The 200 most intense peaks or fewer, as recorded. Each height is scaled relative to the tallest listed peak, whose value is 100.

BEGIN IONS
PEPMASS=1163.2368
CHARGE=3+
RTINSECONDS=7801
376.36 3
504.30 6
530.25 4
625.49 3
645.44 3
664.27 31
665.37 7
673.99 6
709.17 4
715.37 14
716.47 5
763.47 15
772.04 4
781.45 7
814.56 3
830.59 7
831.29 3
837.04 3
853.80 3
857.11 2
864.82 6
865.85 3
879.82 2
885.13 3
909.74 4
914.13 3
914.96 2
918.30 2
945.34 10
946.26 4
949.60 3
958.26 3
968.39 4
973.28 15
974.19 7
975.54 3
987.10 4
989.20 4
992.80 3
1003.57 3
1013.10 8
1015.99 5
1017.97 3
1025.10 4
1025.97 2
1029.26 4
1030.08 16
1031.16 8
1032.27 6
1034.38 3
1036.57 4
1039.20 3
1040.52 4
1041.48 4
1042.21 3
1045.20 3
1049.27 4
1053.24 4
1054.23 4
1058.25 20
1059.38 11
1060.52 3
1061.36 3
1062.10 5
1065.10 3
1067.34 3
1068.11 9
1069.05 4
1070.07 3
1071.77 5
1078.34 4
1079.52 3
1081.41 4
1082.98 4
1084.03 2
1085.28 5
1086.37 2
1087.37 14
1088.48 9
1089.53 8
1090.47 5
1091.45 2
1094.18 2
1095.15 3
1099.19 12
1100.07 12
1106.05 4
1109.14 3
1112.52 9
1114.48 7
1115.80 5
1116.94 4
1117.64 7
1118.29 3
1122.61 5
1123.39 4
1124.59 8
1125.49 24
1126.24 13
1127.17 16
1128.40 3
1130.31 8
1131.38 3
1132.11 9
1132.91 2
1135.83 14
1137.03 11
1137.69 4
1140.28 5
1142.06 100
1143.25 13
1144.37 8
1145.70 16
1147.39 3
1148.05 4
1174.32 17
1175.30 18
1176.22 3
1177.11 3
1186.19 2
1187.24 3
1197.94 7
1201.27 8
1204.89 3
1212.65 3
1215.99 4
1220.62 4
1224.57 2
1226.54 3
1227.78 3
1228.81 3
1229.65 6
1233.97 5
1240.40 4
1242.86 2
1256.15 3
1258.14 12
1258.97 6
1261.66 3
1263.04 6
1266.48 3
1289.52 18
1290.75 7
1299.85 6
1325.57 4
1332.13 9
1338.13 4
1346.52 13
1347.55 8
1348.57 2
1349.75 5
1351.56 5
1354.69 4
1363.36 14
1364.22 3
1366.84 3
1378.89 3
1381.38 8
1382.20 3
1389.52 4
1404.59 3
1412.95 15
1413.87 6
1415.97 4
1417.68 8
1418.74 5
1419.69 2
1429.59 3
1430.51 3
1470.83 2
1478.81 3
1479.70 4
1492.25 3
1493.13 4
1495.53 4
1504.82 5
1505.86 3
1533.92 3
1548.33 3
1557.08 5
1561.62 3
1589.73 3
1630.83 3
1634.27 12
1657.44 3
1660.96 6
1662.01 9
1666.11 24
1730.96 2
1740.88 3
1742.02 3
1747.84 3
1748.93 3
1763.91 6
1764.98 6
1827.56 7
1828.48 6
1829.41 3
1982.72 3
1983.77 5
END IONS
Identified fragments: 664.27 y3, 763.47 y4, 973.28 y6, 1087.37 y8, 1174.32 y9, 1983.77 y17, 1135.83 y21^2, 715.37 b4, 945.34 b6, 1058.25 b7, 1417.68 b11, 1561.62 b13, 1747.84 b15, 1258.14 b23^2, 1363.36 b25^2, 1412.95 b26^2, 1289.52 y10 or b9, 1346.52 y11 or b10, 665.37 y3 M+1, 716.47 b4 M+1, 946.26 b6 M+1, 974.19 y6 M+1, 1059.38 b7 M+1, 1088.48 y8 M+1, 1418.74 b11 M+1, 1748.93 b15 M+1
First choice: [+229.1629]-RITDVMIC[+57.0215]AGASGVSSC[+57.0215]M[+15.9949]GDSGGPLVC[+57.0215]QK[+229.1629]
Match confidence: 0.98
Molecular formula: C136[13C]8H245N39[15N]2O48S5 | Error: +2.4 ppm | Matched intensity: 24% | Observed mass: 3486.689 Da | Residues whose order the peaks leave open: R1-D4, V5-M6, A9-A11, V14-S15, S16-D20, P24-L25, C27-K29

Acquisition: Taxonomy: Homo sapiens. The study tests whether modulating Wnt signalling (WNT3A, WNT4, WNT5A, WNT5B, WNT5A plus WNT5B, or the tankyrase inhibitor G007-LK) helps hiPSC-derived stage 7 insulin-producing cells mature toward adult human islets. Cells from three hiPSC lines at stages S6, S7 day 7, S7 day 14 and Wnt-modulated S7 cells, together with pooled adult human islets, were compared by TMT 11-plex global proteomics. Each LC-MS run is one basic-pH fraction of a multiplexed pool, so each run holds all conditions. Sample conditions: run type: fraction series; material: hiPSC-derived pancreatic endocrine cells and adult pancreatic islets (mixed in TMT pool); extract: basic pH reversed-phase peptide fraction. The proteins were cleaved with trypsin. Recorded with CID fragmentation (instrument: Orbitrap Fusion). MS2 resolution: low (0.5 m/z tolerance).